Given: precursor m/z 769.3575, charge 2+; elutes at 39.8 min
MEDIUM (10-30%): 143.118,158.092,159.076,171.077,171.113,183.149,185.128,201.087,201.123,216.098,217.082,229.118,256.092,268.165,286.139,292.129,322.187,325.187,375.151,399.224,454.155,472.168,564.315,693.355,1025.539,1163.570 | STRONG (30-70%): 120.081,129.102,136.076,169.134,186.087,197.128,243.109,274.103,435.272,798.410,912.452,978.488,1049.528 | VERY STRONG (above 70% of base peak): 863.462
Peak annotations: y2+ +RF = 322.187 | y3+ +I = 435.272 | y4+ +E = 564.315 | y5+ +E = 693.355 | y7+ +GL = 863.462 | y8+ +D = 978.488 | y9+ +A = 1049.528 | y10+ +N = 1163.570 | b2+ +TG = 159.076 | b3+ +D = 274.103 | b4+ +T = 375.151 | b3-H2O+ = 256.092 | b5-NH3+ = 472.168 | internal GL-CO = 143.118 | internal NA-CO = 158.092 | internal GL = 171.113 | internal NA = 186.087 | internal TN = 216.098 | internal DT = 217.082 | internal DGL = 286.139 | imm. F = 120.081
Putative IDs:
#1 TGDTNADGLEEIRF (99%)
Mods: none; Chemical formula: C64H100N18O26; Intensity explained: 59%; Bond coverage: 10 of 13; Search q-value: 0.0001; Source protein: Uncharacterized protein (AA0117_g11607, A0A4Q4N1H9); Protein positions: 271-284; Observed mass: 1536.700 Da; Stretches of unproven order: T1-G2, G8-L9, R13-F14

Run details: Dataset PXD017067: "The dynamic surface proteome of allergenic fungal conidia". Sample conditions: organism: Alternaria alternata; material: resting conidia. Digestion enzyme: trypsin. The mass spectrometer used for acquisition was Q Exactive.